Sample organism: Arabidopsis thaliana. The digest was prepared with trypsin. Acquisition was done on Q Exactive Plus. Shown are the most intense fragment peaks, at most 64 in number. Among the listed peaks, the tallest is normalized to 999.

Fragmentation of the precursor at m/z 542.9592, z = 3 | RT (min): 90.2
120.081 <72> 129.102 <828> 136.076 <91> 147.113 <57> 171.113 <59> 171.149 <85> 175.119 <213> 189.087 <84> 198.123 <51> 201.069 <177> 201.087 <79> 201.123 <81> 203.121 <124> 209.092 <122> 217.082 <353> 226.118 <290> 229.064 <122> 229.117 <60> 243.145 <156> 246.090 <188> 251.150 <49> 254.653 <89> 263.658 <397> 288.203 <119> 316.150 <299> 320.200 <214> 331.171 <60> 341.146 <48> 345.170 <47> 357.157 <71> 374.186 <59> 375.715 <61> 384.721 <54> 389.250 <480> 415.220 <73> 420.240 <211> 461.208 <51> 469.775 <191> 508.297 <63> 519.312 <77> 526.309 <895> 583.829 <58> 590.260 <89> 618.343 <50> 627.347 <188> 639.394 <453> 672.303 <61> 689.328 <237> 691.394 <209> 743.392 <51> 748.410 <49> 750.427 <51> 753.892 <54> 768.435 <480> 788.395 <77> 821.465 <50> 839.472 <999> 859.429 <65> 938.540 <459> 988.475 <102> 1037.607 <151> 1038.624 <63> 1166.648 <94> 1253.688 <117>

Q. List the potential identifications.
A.
  MNKSEVVAEIHTLR, 0.99

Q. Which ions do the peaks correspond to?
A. [(171.113, "VA internal"), (175.119, "y1"), (189.087, "SE-28 internal"), (201.087, "AE internal"), (201.123, "EV-28 internal"), (217.082, "SE internal"), (229.064, "b2-17"), (229.117, "EV internal"), (243.145, "NK internal"), (246.090, "b2"), (251.150, "IH internal"), (254.653, "y4-18^2+"), (263.658, "y4^2+"), (288.203, "y2"), (316.150, "SEV internal"), (320.200, "y5^2+"), (345.170, "b6^2+"), (357.157, "b3-17"), (374.186, "b3"), (375.715, "y6-18^2+"), (384.721, "y6^2+"), (389.250, "y3"), (415.220, "SEVV internal"), (420.240, "y7^2+"), (469.775, "y8^2+"), (508.297, "y4-18"), (519.312, "y9^2+"), (526.309, "y4"), (583.829, "y10^2+"), (590.260, "b5"), (618.343, "y11-18^2+"), (627.347, "y11^2+"), (639.394, "y5"), (672.303, "b6-17"), (689.328, "b6"), (691.394, "y12^2+"), (748.410, "y13^2+"), (750.427, "y6-18"), (768.435, "y6"), (788.395, "b7"), (821.465, "y7-18"), (839.472, "y7"), (859.429, "b8"), (938.540, "y8"), (988.475, "b9"), (1037.607, "y9"), (1166.648, "y10"), (1253.688, "y11")]

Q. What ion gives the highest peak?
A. m/z 839.472 is y7: the last 7 residues (AEIHTLR), charge 1+.

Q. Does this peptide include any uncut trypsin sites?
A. 1: after K3.